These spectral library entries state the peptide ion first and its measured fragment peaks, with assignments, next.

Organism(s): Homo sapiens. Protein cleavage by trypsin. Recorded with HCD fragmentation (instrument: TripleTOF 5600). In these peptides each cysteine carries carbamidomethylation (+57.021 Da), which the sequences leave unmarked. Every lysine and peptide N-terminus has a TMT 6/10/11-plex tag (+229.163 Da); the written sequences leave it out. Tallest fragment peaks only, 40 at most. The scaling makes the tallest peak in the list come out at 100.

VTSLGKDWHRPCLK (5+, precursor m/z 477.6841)
1) 110.07; 28 [Imm-H]
2) 159.09; 26 [Imm-W]
3) 175.12; 9
4) 176.16; 8
5) 178.33; 13
6) 188.16; 7
7) 230.17; 100 [intact tag]
8) 248.18; 30
9) 277.14; 10
10) 301.25; 16 [a_1]
11) 329.24; 33 [b_1]
12) 376.28; 40 [y_1]
13) 386.26; 9
14) 390.20; 6
15) 400.27; 6
16) 403.56; 11
17) 412.28; 17 [b_2-H2O]
18) 415.29; 8 [internal GK]
19) 430.29; 29 [b_2]
20) 451.78; 14 [y_5++]
21) 456.82; 16
22) 473.30; 9 [internal KD]
23) 489.33; 12
24) 490.33; 8
25) 499.31; 24 [b_3-H2O]
26) 503.29; 11
27) 517.32; 56 [b_3]
28) 520.31; 41 [y_6++]
29) 530.32; 24 [internal GKD]
30) 580.36; 28 [b_7++]
31) 585.67; 29 [y_10+++]
32) 613.35; 33 [y_7++]
33) 623.36; 7 [y_11+++]
34) 649.39; 7 [y_3]
35) 670.86; 12 [y_8++]
36) 746.45; 37 [y_4]
37) 798.94; 11
38) 799.44; 24
39) 801.40; 8
40) 882.48; 6
Reliability: 99%

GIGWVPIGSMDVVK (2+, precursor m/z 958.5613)
1) 110.07; 11
2) 120.08; 8
3) 136.08; 8
4) 150.62; 9
5) 159.09; 10 [Imm-W]
6) 173.15; 9
7) 175.12; 8
8) 178.34; 17
9) 183.15; 17 [internal PI-CO]
10) 186.15; 12
11) 188.16; 6
12) 211.14; 7 [internal PI]
13) 230.17; 100 [intact tag]
14) 244.11; 7 [internal GW]
15) 248.18; 13
16) 259.20; 10 [a_1]
17) 268.17; 7 [internal PIG]
18) 287.19; 39 [b_1]
19) 345.20; 5
20) 355.20; 6 [internal PIGS]
21) 372.28; 33 [a_2]
22) 376.28; 42 [y_1]
23) 391.13; 6 [internal GSMD]
24) 400.28; 30 [b_2]
25) 429.30; 7 [a_3]
26) 430.29; 5
27) 457.30; 74 [b_3]
28) 475.35; 16 [y_2]
29) 574.41; 15 [y_3]
30) 599.39; 5
31) 601.27; 17 [internal PIGSMD]
32) 615.38; 98 [a_4]
33) 643.38; 72 [b_4]
34) 689.44; 6 [y_4]
35) 700.33; 5
36) 714.45; 18 [a_5]
37) 742.45; 25 [b_5]
38) 914.53; 10
39) 964.53; 8 [y_7]
40) 1174.68; 9 [y_9]
Reliability: 99%

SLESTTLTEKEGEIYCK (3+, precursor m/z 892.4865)
1) 110.07; 3
2) 136.08; 4 [Imm-Y]
3) 158.14; 3
4) 175.12; 4
5) 175.16; 5
6) 176.16; 10
7) 178.34; 11
8) 188.16; 20
9) 229.17; 4
10) 230.17; 100 [intact tag]
11) 248.18; 6
12) 287.19; 4
13) 289.21; 11 [a_1]
14) 317.20; 24 [b_1]
15) 376.28; 13 [y_1]
16) 400.28; 4
17) 402.29; 9 [a_2]
18) 430.29; 11 [b_2]
19) 531.34; 8 [a_3]
20) 536.31; 10 [y_2]
21) 559.33; 18 [b_3]
22) 618.37; 3 [a_4]
23) 646.37; 10 [b_4]
24) 673.38; 4 [internal EKEG]
25) 689.35; 3
26) 699.38; 12 [y_3]
27) 719.42; 4 [a_5]
28) 729.41; 4 [b_5-H2O]
29) 747.41; 8 [b_5]
30) 804.44; 3
31) 812.46; 5 [y_4]
32) 820.46; 4 [a_6]
33) 830.45; 7 [b_6-H2O]
34) 848.46; 8 [b_6]
35) 943.54; 3 [b_7-H2O]
36) 961.55; 5 [b_7]
37) 998.53; 5 [y_6]
38) 1240.62; 3
39) 1426.69; 3
40) 1626.84; 5
Reliability: 99%

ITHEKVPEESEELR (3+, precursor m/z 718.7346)
1) 110.07; 10 [Imm-H]
2) 136.08; 15
3) 155.13; 5
4) 156.12; 10
5) 158.09; 10 [y_1-NH3]
6) 173.15; 10
7) 175.12; 29 [y_1]
8) 178.33; 11
9) 178.35; 9
10) 186.15; 10
11) 199.11; 5 [internal PE-CO]
12) 227.10; 10 [internal PE]
13) 229.17; 5
14) 230.17; 100 [intact tag]
15) 239.11; 8 [internal TH]
16) 248.18; 10
17) 265.08; 6
18) 267.11; 5 [internal HE]
19) 288.20; 25 [y_2]
20) 315.26; 16 [a_1]
21) 343.26; 12 [b_1]
22) 356.14; 6 [internal PEE]
23) 376.28; 5
24) 390.20; 11
25) 417.25; 7 [y_3]
26) 444.30; 10 [b_2]
27) 461.24; 8
28) 534.34; 12 [b_5++]
29) 569.88; 8
30) 581.37; 7 [b_3]
31) 583.87; 8 [b_6++]
32) 615.31; 8 [y_5-H2O]
33) 633.32; 11 [y_5]
34) 710.41; 10 [b_4]
35) 727.43; 6
36) 762.37; 7 [y_6]
37) 912.55; 8
38) 983.62; 6
39) 988.46; 25 [y_8]
40) 1087.54; 5 [y_9]
Reliability: 99%

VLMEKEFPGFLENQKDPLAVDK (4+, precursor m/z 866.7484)
1) 120.08; 7 [Imm-F]
2) 172.07; 6
3) 173.15; 5
4) 175.12; 15
5) 178.33; 21
6) 186.15; 5
7) 188.16; 7
8) 230.17; 100 [intact tag]
9) 248.18; 11
10) 271.14; 8
11) 301.24; 16 [a_1]
12) 329.24; 20 [b_1]
13) 342.18; 10
14) 376.28; 28 [y_1]
15) 402.25; 16
16) 413.22; 6
17) 442.33; 9 [b_2]
18) 473.33; 4
19) 489.27; 6
20) 491.30; 7 [y_2]
21) 536.31; 5
22) 580.86; 5
23) 590.38; 6 [y_3]
24) 594.86; 9 [b_6++]
25) 607.35; 7
26) 661.41; 7 [y_4]
27) 668.40; 4 [b_7++]
28) 702.41; 5 [b_4]
29) 706.41; 6
30) 819.49; 5
31) 857.95; 6
32) 861.45; 5
33) 871.55; 21 [y_6]
34) 986.58; 5 [y_7]
35) 1188.70; 5 [b_6]
36) 1244.66; 6
37) 1258.68; 5
38) 1404.70; 6
39) 1575.81; 6
40) 1578.82; 5
Reliability: 99%